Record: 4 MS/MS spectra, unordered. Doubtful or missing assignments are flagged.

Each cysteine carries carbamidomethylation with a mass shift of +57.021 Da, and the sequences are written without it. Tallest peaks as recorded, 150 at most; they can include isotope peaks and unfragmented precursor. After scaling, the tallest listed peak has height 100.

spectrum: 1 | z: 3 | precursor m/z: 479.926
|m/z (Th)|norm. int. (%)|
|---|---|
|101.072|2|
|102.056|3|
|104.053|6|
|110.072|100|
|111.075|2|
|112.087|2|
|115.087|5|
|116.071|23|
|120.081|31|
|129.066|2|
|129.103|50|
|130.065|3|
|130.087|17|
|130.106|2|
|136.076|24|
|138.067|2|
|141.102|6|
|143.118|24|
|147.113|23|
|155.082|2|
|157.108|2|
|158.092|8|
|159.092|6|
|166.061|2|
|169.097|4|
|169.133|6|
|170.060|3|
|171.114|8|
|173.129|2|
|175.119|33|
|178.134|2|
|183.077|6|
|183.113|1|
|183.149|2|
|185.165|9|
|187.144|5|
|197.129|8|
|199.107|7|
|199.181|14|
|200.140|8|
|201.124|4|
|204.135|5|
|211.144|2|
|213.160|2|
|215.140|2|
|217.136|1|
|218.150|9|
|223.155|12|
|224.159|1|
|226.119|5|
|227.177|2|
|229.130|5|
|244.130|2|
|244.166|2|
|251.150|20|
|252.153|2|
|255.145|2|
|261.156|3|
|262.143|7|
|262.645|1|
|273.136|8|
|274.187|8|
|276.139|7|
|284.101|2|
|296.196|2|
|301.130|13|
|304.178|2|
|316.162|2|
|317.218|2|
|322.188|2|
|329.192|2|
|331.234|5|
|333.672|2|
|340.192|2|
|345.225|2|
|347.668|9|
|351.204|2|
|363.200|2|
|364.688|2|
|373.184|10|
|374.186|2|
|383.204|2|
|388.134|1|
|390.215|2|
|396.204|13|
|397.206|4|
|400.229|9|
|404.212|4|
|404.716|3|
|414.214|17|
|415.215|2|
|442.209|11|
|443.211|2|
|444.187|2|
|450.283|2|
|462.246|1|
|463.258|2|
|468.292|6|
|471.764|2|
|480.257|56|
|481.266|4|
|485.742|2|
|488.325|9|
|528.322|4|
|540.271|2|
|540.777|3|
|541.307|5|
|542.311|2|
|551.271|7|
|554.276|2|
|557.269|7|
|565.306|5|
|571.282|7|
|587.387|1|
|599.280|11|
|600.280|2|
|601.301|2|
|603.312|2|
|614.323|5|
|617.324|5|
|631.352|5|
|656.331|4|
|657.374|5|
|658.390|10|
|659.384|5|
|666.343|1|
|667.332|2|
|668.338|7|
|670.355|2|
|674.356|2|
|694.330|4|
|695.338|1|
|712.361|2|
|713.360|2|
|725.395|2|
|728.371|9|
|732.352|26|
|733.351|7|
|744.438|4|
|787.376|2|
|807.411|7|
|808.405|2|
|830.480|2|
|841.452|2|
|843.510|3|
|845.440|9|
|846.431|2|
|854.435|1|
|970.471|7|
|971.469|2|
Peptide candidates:
1) HLYHE(+14.02)LYHLAK (0.90)
Matched intensity: 40% | Protein: Ribosomal protein L19 (NCU05804, Q7S5N9) | Stretches of unproven order: H1-L2
Explained peaks: 110.072 imm. H, 129.103 y1-H2O, 136.076 imm. Y, 147.113 y1, 251.150 b2, 414.214 b3, 130.087 y1-NH3, 396.204 b3-H2O, 223.155 a2, 218.150 y2, 347.668 b5^2+, 200.140 y2-H2O, 970.471 b7, 557.269 int(LYHE(+14.02)), 807.411 b6, 551.271 b4, 276.139 b4^2+, 468.292 y4, 631.352 y5, 331.234 y3, 614.323 y5-NH3, 397.206 b3-H2O iso1, 404.212 b6^2+, 694.330 b5, 201.124 y2-NH3, 744.438 y6, 404.716 b6^2+ iso1, 111.075 imm. H iso1, 444.187 int(YHE(+14.02)), 415.215 b3 iso1, 971.469 b7 iso1, 130.106 y1-H2O iso1, 554.276 b8^2+, 450.283 y4-H2O, 322.188 int(HLA), 485.742 b7^2+, 252.153 b2 iso1, 224.159 a2 iso1, 695.338 b5 iso1

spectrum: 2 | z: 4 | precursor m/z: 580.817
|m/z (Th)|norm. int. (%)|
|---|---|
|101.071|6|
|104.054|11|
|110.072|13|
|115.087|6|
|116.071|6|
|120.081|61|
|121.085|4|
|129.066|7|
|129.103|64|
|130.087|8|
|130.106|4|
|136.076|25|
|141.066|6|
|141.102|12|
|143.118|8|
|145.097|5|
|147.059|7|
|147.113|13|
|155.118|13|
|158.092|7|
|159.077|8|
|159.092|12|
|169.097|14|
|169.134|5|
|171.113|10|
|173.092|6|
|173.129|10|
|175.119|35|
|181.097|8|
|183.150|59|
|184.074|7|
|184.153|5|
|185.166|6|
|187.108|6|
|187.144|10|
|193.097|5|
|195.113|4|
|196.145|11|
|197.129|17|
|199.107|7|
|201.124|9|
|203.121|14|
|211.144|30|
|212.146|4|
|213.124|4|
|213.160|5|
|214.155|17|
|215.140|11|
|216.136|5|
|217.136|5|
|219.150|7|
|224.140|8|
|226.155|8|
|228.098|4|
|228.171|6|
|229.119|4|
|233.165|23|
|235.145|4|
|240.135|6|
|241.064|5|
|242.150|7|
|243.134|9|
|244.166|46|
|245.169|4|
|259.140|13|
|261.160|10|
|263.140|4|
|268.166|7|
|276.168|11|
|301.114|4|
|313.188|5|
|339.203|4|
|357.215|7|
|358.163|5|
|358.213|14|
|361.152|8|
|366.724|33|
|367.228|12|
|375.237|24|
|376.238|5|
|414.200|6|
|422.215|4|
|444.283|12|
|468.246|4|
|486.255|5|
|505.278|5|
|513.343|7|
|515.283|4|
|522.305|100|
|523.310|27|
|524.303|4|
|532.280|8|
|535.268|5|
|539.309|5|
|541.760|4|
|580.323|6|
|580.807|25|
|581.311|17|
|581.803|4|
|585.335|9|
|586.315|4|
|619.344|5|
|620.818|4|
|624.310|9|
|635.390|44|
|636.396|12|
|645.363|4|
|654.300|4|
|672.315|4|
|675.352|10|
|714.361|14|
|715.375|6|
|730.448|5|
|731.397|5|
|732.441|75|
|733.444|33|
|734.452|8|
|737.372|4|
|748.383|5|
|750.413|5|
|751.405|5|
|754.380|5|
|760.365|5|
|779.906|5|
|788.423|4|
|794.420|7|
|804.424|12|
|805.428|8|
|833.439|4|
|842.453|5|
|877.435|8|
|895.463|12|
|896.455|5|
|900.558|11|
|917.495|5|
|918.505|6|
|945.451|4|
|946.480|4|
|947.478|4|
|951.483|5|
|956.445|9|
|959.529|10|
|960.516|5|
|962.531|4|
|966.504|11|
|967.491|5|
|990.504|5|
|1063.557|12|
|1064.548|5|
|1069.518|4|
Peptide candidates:
1) KVEEVEKPTMSASGLPLFVTR isolated at M+2 (0.99)
Matched intensity: 41% | Protein: Large ribosomal subunit protein bL27m (mrp7, Q1K730) | Stretches of unproven order: K1-V2, P8-M10, S11-G14
Explained peaks: 522.305 y4, 732.441 y6, 120.081 imm. F, 635.390 y5, 175.119 y1, 366.724 y6^2+, 733.444 y6 iso1, 211.144 b2-NH3, 523.310 y4 iso1, 375.237 y3, 358.213 y3-NH3, 714.361 b6, 259.140 y2-NH3, 636.396 y5 iso1, 1063.557 b20-H2O^2+, 367.228 y6^2+ iso1, 276.168 y2, 104.054 imm. M, 585.335 b5, 734.452 y6 iso2, 268.166 int(GLP), 357.215 b3, 158.092 y1-NH3, 794.420 y15-NH3^2+, 715.375 b20^3+, 228.171 b2, 486.255 b4, 842.453 b7, 376.238 y3 iso1, 358.163 int(VEE), 505.278 y4-NH3, 620.818 b11-H2O^2+, 121.085 imm. F iso1, 339.203 b3-H2O, 468.246 b4-H2O, 737.372 b14^2+, 586.315 b10^2+, 212.146 b2-NH3 iso1, 833.439 b16-H2O^2+

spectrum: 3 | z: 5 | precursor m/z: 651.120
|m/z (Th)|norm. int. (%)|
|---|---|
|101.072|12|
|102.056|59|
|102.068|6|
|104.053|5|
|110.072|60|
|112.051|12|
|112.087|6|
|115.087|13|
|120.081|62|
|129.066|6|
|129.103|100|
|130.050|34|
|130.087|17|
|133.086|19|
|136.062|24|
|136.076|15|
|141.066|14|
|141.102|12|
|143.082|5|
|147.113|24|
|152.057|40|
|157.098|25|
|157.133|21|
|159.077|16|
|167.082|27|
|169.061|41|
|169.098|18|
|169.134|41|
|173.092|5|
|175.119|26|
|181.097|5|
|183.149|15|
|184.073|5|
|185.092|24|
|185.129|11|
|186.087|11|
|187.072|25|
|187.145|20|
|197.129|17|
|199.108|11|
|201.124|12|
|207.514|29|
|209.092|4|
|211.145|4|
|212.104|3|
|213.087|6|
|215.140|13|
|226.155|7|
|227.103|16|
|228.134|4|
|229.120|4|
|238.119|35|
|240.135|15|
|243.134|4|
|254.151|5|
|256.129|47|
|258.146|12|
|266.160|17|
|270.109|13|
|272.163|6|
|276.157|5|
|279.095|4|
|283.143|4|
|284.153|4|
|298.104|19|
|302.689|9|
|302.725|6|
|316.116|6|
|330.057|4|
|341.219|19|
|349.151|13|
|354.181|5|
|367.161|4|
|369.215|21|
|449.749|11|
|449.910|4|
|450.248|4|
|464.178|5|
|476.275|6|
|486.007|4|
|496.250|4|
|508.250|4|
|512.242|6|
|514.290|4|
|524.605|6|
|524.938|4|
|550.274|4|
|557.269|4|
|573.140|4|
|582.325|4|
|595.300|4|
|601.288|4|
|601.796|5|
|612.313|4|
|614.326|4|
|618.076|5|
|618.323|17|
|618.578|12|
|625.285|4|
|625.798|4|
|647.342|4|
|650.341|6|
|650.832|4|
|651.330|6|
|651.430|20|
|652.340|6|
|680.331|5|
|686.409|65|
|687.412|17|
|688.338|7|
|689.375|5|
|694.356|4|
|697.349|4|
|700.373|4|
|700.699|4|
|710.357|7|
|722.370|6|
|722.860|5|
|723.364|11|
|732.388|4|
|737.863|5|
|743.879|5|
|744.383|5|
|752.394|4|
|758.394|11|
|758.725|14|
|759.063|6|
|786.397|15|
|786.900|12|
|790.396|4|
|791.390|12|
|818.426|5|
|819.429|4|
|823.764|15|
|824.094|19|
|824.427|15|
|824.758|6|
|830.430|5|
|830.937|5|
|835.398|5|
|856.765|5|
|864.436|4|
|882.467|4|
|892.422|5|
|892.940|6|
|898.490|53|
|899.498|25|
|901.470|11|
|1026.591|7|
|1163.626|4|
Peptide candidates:
1) EGEPS(+79.97)ALPVSSHGGSTKGDTIHKPDPLSLEK isolated at M+1 (0.45)
2) EGEPSALPVSS(+79.97)HGGSTKGDTIHKPDPLSLEK isolated at M+1 (0.10)
3) EGEPSALPVS(+79.97)SHGGSTKGDTIHKPDPLSLEK isolated at M+1 (0.10)
4) EGEPSALPVSSHGGS(+79.97)TKGDTIHKPDPLSLEK isolated at M+1 (0.10)
The peaks do not settle the modification site.
Explained peaks (top candidate): 129.103 y1-H2O, 686.409 y6, 110.072 imm. H, 102.056 a1, 898.490 y8, 169.061 b2-H2O, 899.498 y8 iso1, 187.072 b2, 147.113 y1, 298.104 b3-H2O, 687.412 y6 iso1, 130.087 y1-NH3, 159.077 a2, 258.146 y2-H2O, 449.749 y8^2+, 1026.591 y9, 316.116 b3, 476.275 y4, 276.157 y2, 582.325 y10^2+, 508.250 int(PVSSH), 450.248 y8^2+ iso1

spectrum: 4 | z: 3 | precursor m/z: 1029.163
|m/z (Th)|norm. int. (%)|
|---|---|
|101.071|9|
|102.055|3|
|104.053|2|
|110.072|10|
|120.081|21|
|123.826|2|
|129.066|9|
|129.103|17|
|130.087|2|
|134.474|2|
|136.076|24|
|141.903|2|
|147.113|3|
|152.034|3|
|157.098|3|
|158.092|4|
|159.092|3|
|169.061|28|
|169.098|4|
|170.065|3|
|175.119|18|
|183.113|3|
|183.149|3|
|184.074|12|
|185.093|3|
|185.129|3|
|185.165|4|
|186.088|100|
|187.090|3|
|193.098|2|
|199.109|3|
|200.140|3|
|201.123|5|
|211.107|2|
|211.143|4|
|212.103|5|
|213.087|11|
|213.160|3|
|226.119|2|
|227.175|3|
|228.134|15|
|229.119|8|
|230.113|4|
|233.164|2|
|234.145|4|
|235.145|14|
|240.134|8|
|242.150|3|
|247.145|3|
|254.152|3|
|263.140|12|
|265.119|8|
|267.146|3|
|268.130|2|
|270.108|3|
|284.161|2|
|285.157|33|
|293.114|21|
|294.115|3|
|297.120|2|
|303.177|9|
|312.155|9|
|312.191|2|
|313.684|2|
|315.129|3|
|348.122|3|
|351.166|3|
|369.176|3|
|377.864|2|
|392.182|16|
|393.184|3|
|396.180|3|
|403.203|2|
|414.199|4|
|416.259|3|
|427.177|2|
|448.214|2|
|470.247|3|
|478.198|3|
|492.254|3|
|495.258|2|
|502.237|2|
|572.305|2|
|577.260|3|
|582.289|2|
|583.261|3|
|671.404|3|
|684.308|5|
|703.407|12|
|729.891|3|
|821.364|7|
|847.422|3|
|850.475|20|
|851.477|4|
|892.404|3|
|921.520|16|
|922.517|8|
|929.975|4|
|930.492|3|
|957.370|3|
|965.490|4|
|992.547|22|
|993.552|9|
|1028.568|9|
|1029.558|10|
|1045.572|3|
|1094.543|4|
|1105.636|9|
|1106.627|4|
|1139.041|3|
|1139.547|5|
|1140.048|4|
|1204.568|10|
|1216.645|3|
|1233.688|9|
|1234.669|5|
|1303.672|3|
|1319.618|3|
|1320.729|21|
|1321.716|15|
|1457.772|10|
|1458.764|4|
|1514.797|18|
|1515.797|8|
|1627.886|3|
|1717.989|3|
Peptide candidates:
1) GQVYEVMSEMAACLGHSQLAAFSSLLGAR isolated at M+2 (0.99)
Matched intensity: 71% | Protein: Nucleoporin NUP188 (NCU00199, Q7RXM6) | Stretches of unproven order: G1-Q2, S8-M10, A12-C13, S23-L25, G27-A28
Explained peaks: 186.088 b2, 285.157 b3, 169.061 b2-NH3, 136.076 imm. Y, 992.547 y10, 120.081 imm. F, 1320.729 y13, 293.114 int(YE), 850.475 y8, 1514.797 y15, 175.119 y1, 921.520 y9, 392.182 int(VYE), 228.134 int(QV), 235.145 int(VY-CO), 263.140 int(VY), 703.407 y7, 1457.772 y14, 110.072 imm. H, 1204.568 y23^2+, 129.066 int(GA), 993.552 y10 iso1, 1233.688 y12, 1105.636 y11, 101.071 imm. Q, 303.177 y3, 1515.797 y15 iso1, 229.119 int(EV), 265.119 int(YE-CO), 922.517 y9 iso1, 201.123 int(SL), 1139.547 y22^2+ iso1, 1140.048 y22^2+ iso2, 851.477 y8 iso1, 929.975 y18^2+, 965.490 y19^2+, 1458.764 y14 iso1, 158.092 a2, 577.260 b5, 200.140 int(QV-CO), 348.122 int(MSE), 416.259 y4, 102.055 imm. E, 1627.886 y16, 187.090 b2 iso1, 242.150 int(QL), 267.146 b3-H2O, 1303.672 y13-NH3, 183.113 int(SL-H2O), 294.115 int(YE) iso1, 393.184 int(VYE) iso1, 227.175 int(LL), 1139.041 y22^2+, 1216.645 y12-NH3, 185.129 int(LA), 170.065 b2-NH3 iso1, 448.214 b4, 268.130 b3-NH3, 211.107 int(EV-H2O), 104.053 imm. M

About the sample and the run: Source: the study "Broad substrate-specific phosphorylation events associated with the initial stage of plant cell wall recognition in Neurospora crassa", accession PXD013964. Organism of origin: Neurospora crassa. The protein sample was treated with trypsin for digestion. Acquisition was done on Q Exactive.